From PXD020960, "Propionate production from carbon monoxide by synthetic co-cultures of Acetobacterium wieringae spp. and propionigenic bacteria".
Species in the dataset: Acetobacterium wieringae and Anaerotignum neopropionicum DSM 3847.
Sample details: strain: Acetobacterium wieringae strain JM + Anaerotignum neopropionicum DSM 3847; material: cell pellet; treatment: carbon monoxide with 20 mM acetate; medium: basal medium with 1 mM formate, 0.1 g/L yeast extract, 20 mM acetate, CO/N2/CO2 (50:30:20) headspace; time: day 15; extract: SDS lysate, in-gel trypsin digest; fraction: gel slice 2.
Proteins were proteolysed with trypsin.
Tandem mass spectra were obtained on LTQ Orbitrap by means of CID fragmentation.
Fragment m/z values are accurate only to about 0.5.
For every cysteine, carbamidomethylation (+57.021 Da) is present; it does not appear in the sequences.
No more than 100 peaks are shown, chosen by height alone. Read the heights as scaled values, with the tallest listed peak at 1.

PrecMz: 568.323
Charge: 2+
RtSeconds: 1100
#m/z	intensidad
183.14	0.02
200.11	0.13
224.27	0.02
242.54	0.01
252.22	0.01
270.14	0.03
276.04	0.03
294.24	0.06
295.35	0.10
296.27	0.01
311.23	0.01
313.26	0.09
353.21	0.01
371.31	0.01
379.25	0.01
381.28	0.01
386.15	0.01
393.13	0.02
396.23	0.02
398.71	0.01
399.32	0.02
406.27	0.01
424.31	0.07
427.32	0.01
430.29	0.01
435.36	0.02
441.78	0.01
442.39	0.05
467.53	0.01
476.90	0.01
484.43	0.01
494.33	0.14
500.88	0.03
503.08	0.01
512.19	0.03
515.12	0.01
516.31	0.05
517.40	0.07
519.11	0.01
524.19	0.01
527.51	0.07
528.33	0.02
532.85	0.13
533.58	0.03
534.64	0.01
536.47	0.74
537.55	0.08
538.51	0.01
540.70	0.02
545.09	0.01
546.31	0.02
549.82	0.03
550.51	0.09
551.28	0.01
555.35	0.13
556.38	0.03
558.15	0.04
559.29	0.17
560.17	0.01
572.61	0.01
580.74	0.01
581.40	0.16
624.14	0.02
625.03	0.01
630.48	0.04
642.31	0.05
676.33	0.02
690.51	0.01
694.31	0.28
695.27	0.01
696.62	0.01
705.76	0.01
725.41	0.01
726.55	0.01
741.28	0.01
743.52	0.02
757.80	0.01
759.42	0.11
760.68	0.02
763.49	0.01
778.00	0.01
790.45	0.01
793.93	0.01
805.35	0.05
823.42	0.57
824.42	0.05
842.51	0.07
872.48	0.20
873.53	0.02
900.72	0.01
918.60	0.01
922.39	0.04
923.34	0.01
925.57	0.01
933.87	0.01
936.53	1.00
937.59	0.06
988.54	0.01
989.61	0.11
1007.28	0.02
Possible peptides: {"AKIELSTVM[Oxidation]K": "firm"}
Chemical formula: C49H90N12O16S
Theoretical neutral mass: 1134.6318 Da
Matched intensity: 59%
Cleavages seen: 8 of 9
Precursor neutral mass: 1134.631 Da
Fragment assignments: 183.14 -> b2-17 | 200.11 -> b2 | 294.24 -> y2 | 295.35 -> b3-18 | 313.26 -> b3 | 424.31 -> b4-18 | 442.39 -> b4 | 494.33 -> y4 | 532.85 -> y9^2+ | 555.35 -> b5 | 556.38 -> b5 isotope | 559.29 -> p-18^2+ | 581.40 -> y5 | 642.31 -> b6 | 676.33 -> y6-18 | 694.31 -> y6 | 695.27 -> y6 isotope | 805.35 -> y7-18 | 823.42 -> y7 | 842.51 -> b8 | 936.53 -> y8 | 937.59 -> y8 isotope | 989.61 -> b9